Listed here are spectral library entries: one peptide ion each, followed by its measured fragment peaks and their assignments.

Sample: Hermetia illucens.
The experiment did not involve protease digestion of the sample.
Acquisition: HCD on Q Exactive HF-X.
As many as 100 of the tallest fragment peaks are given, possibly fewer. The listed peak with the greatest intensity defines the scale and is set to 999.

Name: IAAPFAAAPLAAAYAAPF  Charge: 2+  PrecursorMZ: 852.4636
119.05 17
120.08 17 "F immonium"
136.08 364 "Y immonium"
141.10 74
157.13 16 "a2"
166.09 21 "y1"
169.10 185
183.15 45
185.13 58 "b2"
186.12 15
193.10 91
207.11 24
211.14 54
217.13 28
221.09 193
229.15 689
235.11 38
240.13 94 "int(AAP)"
245.13 21 "y2-H2O"
256.17 45 "b3"
263.14 999 "y2"
282.18 113 "int(APL)"
285.16 19
289.15 23
292.13 29
300.19 47
306.15 30 "int(AAY)"
309.16 23
311.17 22 "int(AAAP)"
316.17 64 "y3-H2O"
325.22 28 "a4"
334.18 315 "y3"
353.22 117 "b4"
359.21 16
375.21 21
377.18 18 "int(AAAY)"
387.20 69 "y4-H2O"
396.26 21
398.24 17
403.20 45 "int(YAAP)"
405.21 52 "y4"
405.73 53
406.22 30
422.24 20
424.26 102 "int(PLAAA)"
430.24 23
441.25 57
448.22 24
458.24 106 "int(PFAAA)"
462.28 22
474.23 17
493.28 22
495.29 70
497.79 99
500.28 15 "b5"
501.28 16
519.25 22
529.28 75
533.31 88
555.30 18 "int(PFAAAP)"
566.33 53
571.33 33 "b6"
573.31 16
582.32 26
587.32 57 "int(PLAAAY)"
597.35 19
600.31 79
630.35 16
637.37 15
642.36 49 "b7"
644.34 28
658.36 60
668.38 35
671.34 28
679.42 18
701.38 15
713.40 58 "b8"
729.39 59
739.41 41
755.38 21
800.43 37
810.45 57 "b9"
832.46 96
842.47 16
881.49 73
903.49 46
913.51 18
923.54 26 "b10"
952.53 25
974.53 60
994.57 42 "b11"
995.54 15
1044.55 15
1065.61 35 "b12"
1136.64 47 "b13"
1194.61 21
1251.63 49
1341.65 25
1342.64 15
1745.84 15
Confidence: 99%

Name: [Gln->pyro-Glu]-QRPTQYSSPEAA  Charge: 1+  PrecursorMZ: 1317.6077
126.06 249
129.10 81
135.00 45
136.08 51 "Y immonium"
138.06 271
144.07 61
146.40 999
146.41 195
146.51 91
168.07 174
186.08 336
199.11 99
204.09 317
209.67 50
227.10 280
240.15 113 "a2"
267.17 52
268.14 652 "b2"
276.11 664
292.13 55
298.14 97 "int(PEA)"
304.88 201
304.93 70
309.16 227 "int(PTQ-H2O)"
327.17 594 "int(PTQ)"
369.18 115 "y4-H2O"
379.16 77 "int(QYS)"
387.19 672 "y4"
448.23 55
449.22 158
466.24 284 "b4"
472.21 81
474.22 231 "y5"
479.19 102
482.24 121
490.23 117 "int(PTQY)"
559.26 375
577.27 595
594.30 144 "b5"
628.27 70
646.28 121
664.30 121 "int(PTQYSS)"
686.30 133
697.33 59
712.34 86
723.31 67
729.37 126 "a6"
740.34 528 "b6-NH3"
750.25 51
757.36 145 "b6"
809.36 84
816.40 72 "a7"
827.37 77 "b7-NH3"
844.39 170 "b7"
881.42 74
889.38 50
896.39 101
901.42 83
903.43 246
913.41 70 "b8-H2O"
925.51 184
931.43 355 "b8"
1050.47 218 "y10"
1129.52 218 "a10"
1130.55 64
1157.52 834 "b10"
1175.53 58
1200.56 94 "a11"
1228.56 243 "b11"
1246.57 774
1273.58 541
1275.58 88
1287.60 461
1299.59 558 "p-H2O"
Confidence: 99%

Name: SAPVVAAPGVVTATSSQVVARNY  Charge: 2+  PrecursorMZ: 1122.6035
169.10 15 "int(AP)"
169.13 124 "int(PV-CO)"
171.11 12 "int(VA)"
183.20 43
183.31 33
183.42 11
197.13 174 "int(PV)"
214.15 28
226.15 13
238.12 32 "b3-H2O"
240.13 12 "int(AAP)"
254.15 34 "int(PGV)"
256.13 81 "b3"
268.17 34 "int(APV)"
268.20 27
283.14 27
296.20 190 "int(PVV)"
301.15 15
309.19 11
311.17 23
313.22 11
316.15 14
325.19 11 "int(APGV)"
325.22 15
327.20 50 "a4"
329.18 13
337.19 107 "b4-H2O"
339.20 44 "int(VAAP)"
339.24 23
353.22 32 "int(PGVV)"
355.20 125 "b4"
365.22 13
367.23 159 "int(APVV)"
381.21 16
382.21 18
383.23 12
400.22 16
408.22 28
409.23 11
410.28 36
424.26 13
426.27 24 "a5"
436.26 175 "b5-H2O"
438.27 118 "int(PVVAA)"
452.22 30 "y3"
454.27 92 "b5"
479.25 30
480.28 35
495.29 12
497.28 28
507.29 232 "b6-H2O"
509.31 17
523.26 51 "y4"
525.30 131 "b6"
550.34 17
551.32 26
568.34 31 "a7"
578.33 118 "b7-H2O"
596.34 70 "b7"
609.33 10
622.33 36 "y5"
721.40 19 "y6"
815.93 12 "y16-H2O(2+)"
824.94 58 "y16(2+)"
849.47 27
860.45 15 "y17(2+)"
936.49 25 "y8"
1023.52 46 "y9"
1114.09 11 "p-NH3(2+)"
1124.57 61 "y10"
1126.60 14
1195.61 56 "y11"
1296.66 128 "y12"
1395.72 138
1467.80 10
1485.80 11
1494.80 25 "y14"
1551.81 47 "y15"
1604.84 14
1630.85 20 "y16-H2O"
1631.85 34 "y16-NH3"
1633.81 12
1648.87 999 "y16"
1649.47 13
1651.84 17
1719.91 191 "y17"
1790.95 171 "y18"
1792.92 57
1890.02 47 "y19"
1891.00 43
Confidence: 99%

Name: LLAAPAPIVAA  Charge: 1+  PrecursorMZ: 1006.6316
70.07 999 "P immonium"
72.08 362 "V immonium"
74.06 64
84.04 127
84.08 334
86.10 764 "L/I immonium"
87.06 87
101.07 104
102.06 56
110.07 359
115.09 126
116.07 72
120.08 150
126.06 51
129.10 440
136.08 659
138.06 45
141.10 114
143.12 49
156.08 43
159.09 84
161.09 40 "y2"
169.10 388
169.13 137
171.11 159
173.13 44
183.15 435
186.12 79
197.13 138
199.18 106 "a2"
201.12 47
203.10 208
204.09 40
211.14 734
223.11 76
226.12 46
227.10 42
227.18 189 "b2"
228.17 49
229.15 42
235.11 56
240.13 264 "int(AAP)"
242.15 62 "y3-H2O"
251.10 49
256.17 128 "int(LAA)"
260.16 205 "y3"
261.12 50
266.15 297 "int(PAP)"
268.17 123
282.18 213 "int(API)"
282.22 62
283.18 90
298.21 522 "b3"
304.91 73
310.21 937 "int(PIV)"
311.17 144 "int(AAPA)"
322.14 52
324.23 172
325.22 51
337.19 60 "int(APAP)"
339.20 61
341.26 127 "a4"
351.24 324
353.21 133
353.26 68
367.27 57
369.25 249 "b4"
379.23 799 "int(PAPI)"
379.29 40
381.25 462 "int(APIV)"
395.26 193
396.26 83
423.30 64
424.25 172
437.31 42
438.31 83 "a5"
450.31 120
452.29 70
466.30 218 "b5"
470.30 918 "y5"
478.30 597 "int(PAPIV)"
492.32 71
494.33 49
509.34 82 "a6"
521.35 107
537.34 188 "b6"
541.34 40 "y6"
549.34 441 "int(PAPIVA)"
565.37 42
591.39 51
607.41 40
620.38 140
634.40 60 "b7"
638.39 505 "y7"
662.43 47
678.45 50
709.43 97 "y8"
733.46 42
747.48 51 "b8"
775.51 52
Confidence: 99%

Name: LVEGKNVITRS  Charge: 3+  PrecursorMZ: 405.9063
84.04 100 "E-H2O immonium"
84.08 332 "K-NH3 immonium"
86.06 98
86.10 999 "L/I immonium"
102.06 29 "E immonium"
110.07 93
112.09 41 "R-NH3 immonium"
114.06 25
114.10 87
116.07 117
120.08 65
128.07 21
129.07 28
129.10 395
130.05 98
130.09 24
131.13 31
132.07 21
132.10 178
136.08 236
144.08 23
147.08 30
148.06 31
156.08 69
157.13 24
158.12 49
159.08 35
162.02 57
167.05 39
167.08 29
168.00 23
168.08 41
172.07 29
175.12 34
181.10 33
185.17 295 "a2"
186.10 117
186.12 90
188.07 36
196.04 61
197.13 32
199.18 30
201.12 64
213.12 30
213.16 55 "b2"
215.05 70
216.86 147
216.89 186
217.10 82
223.06 79
226.10 33
230.15 23
238.12 21
244.21 935
263.14 26
269.11 40
271.11 285
272.17 142
282.21 36
283.21 79
286.72 23
289.12 506
297.16 30
299.06 49
300.13 23
301.12 37
316.13 29
322.96 23
330.11 24
332.21 59
344.16 54
346.14 33
347.71 22
362.13 55
363.20 100 "y3"
377.22 26
387.17 31
388.15 94
391.26 53
401.22 29
410.28 26
412.19 25
437.76 25 "y8(2+)"
441.20 41
465.62 23
476.28 162 "y4"
484.76 28
493.27 75 "y9-H2O(2+)"
493.77 76 "y9-NH3(2+)"
502.28 30 "y9(2+)"
517.22 41
551.82 24 "y10(2+)"
575.35 125 "y5"
689.40 223 "y6"
Confidence: 99%

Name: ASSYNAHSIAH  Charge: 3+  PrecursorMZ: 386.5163
83.06 147
84.05 104
84.08 368
86.06 82
86.09 41
86.10 999 "L/I immonium"
87.06 90 "N immonium"
102.06 51
104.05 177
104.11 97
106.05 67
110.07 545 "H immonium"
113.07 121
116.07 143
120.08 71
126.44 42
129.07 94
129.09 54
129.10 810
130.05 127
130.57 51
131.08 315 "a2"
132.10 51
136.08 451 "Y immonium"
147.08 109
149.11 66
156.08 856 "y1"
159.08 141 "b2"
159.09 65
163.07 55
167.06 59
175.12 68
184.07 108
198.09 84
209.10 86 "y2-H2O"
211.35 44
212.14 50
213.12 166
217.03 122
217.06 460
223.11 331
227.11 151 "y2"
228.17 111
240.10 39
240.13 41
242.18 40
251.10 92
270.07 46
271.14 46
271.69 37
278.12 37
291.17 198
296.13 71 "int(AHS)"
304.91 57
305.14 45
315.19 134
320.13 53
324.10 48
340.20 43 "y3"
354.67 43
355.16 57
368.18 63
369.17 118
375.19 85 "y7(2+)"
383.16 54
390.24 299
409.22 86 "y4-H2O"
427.23 81 "y4"
456.72 65 "y8(2+)"
564.29 88 "y5"
615.51 42
641.30 49
727.83 48
749.37 65 "y7"
Confidence: 99%